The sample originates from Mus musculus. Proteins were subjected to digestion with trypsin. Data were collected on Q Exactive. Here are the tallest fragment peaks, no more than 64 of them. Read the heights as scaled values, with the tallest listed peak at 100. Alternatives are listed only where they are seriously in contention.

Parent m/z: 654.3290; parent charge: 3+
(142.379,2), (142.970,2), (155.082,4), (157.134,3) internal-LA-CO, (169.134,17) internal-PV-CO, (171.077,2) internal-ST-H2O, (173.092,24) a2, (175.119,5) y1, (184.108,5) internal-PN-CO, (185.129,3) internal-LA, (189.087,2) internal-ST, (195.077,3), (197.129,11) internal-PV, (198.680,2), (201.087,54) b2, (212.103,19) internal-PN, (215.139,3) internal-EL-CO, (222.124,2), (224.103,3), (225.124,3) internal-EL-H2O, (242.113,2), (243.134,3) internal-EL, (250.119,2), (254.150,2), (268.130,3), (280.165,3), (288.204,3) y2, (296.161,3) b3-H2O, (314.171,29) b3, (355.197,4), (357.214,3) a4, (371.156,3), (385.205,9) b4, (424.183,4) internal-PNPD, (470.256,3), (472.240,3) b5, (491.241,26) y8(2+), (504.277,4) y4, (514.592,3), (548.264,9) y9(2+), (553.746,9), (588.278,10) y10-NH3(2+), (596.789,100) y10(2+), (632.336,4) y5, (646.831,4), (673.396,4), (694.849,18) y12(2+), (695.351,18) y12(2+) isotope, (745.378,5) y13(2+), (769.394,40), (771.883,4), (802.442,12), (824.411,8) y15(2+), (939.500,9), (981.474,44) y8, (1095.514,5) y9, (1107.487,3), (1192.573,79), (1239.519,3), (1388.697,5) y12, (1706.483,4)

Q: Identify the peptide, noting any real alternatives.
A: AELASTPVPNPDHQESLR
Confidence in the match: very strong, 99%
Also possible: nothing close

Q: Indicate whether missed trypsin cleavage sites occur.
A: Zero missed sites.

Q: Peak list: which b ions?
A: b2, b3, b4 and b5.

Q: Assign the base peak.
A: m/z 596.789 is due to y10(2+), that is, the last 10 residues (PNPDHQESLR), charge 2+.

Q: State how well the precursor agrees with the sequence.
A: A theoretical m/z of 654.3289 puts the error at +0.1 ppm.